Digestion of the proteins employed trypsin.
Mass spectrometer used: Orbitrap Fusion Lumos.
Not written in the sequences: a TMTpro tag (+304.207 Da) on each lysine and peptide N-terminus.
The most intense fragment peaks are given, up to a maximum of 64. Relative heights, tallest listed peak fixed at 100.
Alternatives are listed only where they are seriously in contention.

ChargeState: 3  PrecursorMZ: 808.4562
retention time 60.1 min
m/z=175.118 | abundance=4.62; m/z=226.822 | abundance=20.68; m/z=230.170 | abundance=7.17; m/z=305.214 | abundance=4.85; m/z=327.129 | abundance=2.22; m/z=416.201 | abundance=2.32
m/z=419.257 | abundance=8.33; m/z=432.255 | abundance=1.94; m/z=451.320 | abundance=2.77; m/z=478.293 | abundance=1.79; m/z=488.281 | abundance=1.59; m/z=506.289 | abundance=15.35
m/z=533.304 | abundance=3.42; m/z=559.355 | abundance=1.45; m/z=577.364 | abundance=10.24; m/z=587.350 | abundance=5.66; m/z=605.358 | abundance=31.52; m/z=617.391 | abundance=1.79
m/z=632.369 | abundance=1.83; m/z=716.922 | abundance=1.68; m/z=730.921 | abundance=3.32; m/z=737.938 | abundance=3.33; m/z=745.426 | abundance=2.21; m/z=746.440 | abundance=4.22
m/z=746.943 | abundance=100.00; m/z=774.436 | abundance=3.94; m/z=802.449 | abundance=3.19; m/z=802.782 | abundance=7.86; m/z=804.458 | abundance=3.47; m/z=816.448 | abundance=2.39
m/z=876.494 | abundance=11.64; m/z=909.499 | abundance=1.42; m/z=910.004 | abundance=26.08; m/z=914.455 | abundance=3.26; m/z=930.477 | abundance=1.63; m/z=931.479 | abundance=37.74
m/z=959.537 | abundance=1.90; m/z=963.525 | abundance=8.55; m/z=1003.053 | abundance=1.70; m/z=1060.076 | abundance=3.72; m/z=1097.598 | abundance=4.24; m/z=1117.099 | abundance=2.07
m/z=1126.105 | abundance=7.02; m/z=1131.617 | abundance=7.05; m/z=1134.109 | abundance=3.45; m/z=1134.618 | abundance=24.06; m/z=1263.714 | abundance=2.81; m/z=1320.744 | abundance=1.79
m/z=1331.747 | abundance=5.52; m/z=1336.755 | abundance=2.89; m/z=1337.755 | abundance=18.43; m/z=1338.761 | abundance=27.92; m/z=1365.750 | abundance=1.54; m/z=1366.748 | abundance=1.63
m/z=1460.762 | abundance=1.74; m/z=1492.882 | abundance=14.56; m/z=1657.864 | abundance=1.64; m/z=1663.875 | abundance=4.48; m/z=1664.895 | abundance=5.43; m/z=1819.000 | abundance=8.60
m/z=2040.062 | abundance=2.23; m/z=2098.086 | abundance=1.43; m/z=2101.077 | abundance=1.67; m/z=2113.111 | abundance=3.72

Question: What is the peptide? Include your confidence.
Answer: NSVPNDPKSPFVTSGIR (99%)

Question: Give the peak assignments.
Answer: y1 175.118, intact tag 305.214, int PND 327.129, b1 419.257, y4 432.255, a2 478.293, b2-H2O 488.281, b2 506.289, y5 533.304, a3 577.364, b3-H2O 587.350, b3 605.358, int PKS 617.391, y6 632.369, b8(2+) 730.921, y11-H2O(2+) 737.938, y11(2+) 746.943, b9(2+) 774.436, p-H2O(3+) 802.449, p-NH3(3+) 802.782, y12(2+) 804.458, b5 816.448, y8 876.494, y14(2+) 910.004, b6-NH3 914.455, b6 931.479, y15(2+) 959.537, y9 963.525, y16(2+) 1003.053, b15-NH3(2+) 1060.076, y11 1492.882, y14 1819.000